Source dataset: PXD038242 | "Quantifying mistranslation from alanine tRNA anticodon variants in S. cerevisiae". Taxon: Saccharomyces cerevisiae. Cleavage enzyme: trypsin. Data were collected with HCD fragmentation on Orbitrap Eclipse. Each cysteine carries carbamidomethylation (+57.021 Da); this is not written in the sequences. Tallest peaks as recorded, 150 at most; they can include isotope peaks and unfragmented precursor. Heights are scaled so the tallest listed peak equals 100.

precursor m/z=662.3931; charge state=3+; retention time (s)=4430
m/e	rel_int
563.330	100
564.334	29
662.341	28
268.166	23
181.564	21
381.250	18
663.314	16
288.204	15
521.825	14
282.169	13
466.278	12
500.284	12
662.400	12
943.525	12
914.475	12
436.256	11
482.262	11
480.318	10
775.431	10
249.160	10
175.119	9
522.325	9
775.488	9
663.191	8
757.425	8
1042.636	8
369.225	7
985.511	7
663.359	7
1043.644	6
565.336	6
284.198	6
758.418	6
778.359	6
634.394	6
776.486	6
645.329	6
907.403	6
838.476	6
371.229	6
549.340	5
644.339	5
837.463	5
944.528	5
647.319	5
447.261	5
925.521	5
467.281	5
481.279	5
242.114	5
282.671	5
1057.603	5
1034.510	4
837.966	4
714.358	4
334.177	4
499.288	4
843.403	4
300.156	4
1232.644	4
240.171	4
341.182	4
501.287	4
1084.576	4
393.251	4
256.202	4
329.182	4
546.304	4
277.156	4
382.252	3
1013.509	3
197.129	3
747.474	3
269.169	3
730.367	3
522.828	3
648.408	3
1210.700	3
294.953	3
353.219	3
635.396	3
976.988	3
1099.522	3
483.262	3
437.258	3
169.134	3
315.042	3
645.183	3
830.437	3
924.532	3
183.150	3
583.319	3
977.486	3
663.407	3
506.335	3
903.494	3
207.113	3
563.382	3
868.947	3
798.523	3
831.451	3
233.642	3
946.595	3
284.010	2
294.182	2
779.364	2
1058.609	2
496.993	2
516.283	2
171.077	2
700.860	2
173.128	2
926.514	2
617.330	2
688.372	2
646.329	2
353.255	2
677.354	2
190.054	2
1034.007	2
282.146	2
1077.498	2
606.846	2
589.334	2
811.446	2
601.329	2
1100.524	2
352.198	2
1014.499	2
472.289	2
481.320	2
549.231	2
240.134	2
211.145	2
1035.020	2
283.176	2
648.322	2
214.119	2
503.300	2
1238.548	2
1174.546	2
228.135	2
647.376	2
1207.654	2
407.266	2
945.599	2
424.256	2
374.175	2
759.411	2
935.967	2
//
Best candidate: QSLK[Acetyl]YIPAPK[Acetyl]LVPPPPR
Confidence: highly likely
Mods: acetylation on K4 and acetylation on K10; Monoisotopic mass: 1984.1510 Da; Mass error: +3.3 ppm; Explained intensity: 55%; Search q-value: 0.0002; Neutral mass: 1984.157 Da; Residues the ladder does not order: Q1-L3, Y5-I6, P7-A8, P9-K10, L11-V12
Labelled peaks:
| m/z | ion |
|---|---|
| 169.134 | int. VP-CO |
| 175.119 | y1+ |
| 183.150 | int. IP-CO |
| 197.129 | int. VP |
| 211.145 | int. IP |
| 233.642 | y4++ |
| 240.171 | int. PK[Acetyl]-CO |
| 249.160 | int. YI-CO |
| 256.202 | int. LK[Acetyl]-CO |
| 268.166 | int. PK[Acetyl] |
| 269.169 | int. PK[Acetyl] isotope |
| 277.156 | int. YI |
| 282.169 | y5++ |
| 282.671 | y5++ isotope |
| 284.198 | int. LK[Acetyl] |
| 294.182 | int. VPP |
| 329.182 | b3+ |
| 334.177 | int. K[Acetyl]Y |
| 352.198 | y3-NH3+ |
| 353.219 | int. SLK[Acetyl]-H2O |
| 369.225 | y3+ |
| 371.229 | int. SLK[Acetyl] |
| 381.250 | int. PK[Acetyl]L |
| 382.252 | int. PK[Acetyl]L isotope |
| 407.266 | int. LVPP |
| 436.256 | int. PAPK[Acetyl] |
| 437.258 | int. PAPK[Acetyl] isotope |
| 447.261 | int. LK[Acetyl]Y |
| 466.278 | y4+ |
| 467.281 | y4+ isotope |
| 480.318 | int. PK[Acetyl]LV |
| 481.279 | b4-H2O+ |
| 481.320 | int. PK[Acetyl]LV isotope |
| 482.262 | b4-NH3+ |
| 483.262 | b4-NH3+ isotope |
| 499.288 | b4+ |
| 521.825 | y9++ |
| 522.325 | y9++ isotope |
| 522.828 | y9++ 2nd isotope |
| 546.304 | y5-NH3+ |
| 549.340 | int. PAPK[Acetyl]L |
| 563.330 | y5+ |
| 564.334 | y5+ isotope |
| 565.336 | y5+ 2nd isotope |
| 644.339 | b5-H2O+ |
| 645.329 | b5-NH3+ |
| 646.329 | b5-NH3+ isotope |
| 648.408 | int. PAPK[Acetyl]LV |
| 757.425 | b6-H2O+ |
| 775.431 | b6+ |
| 775.488 | y7+ |
| 776.486 | y7+ isotope |
| 925.521 | b8-H2O+ |
| 943.525 | b8+ |
| 944.528 | b8+ isotope |
| 1042.636 | y9+ |
| 1043.644 | y9+ isotope |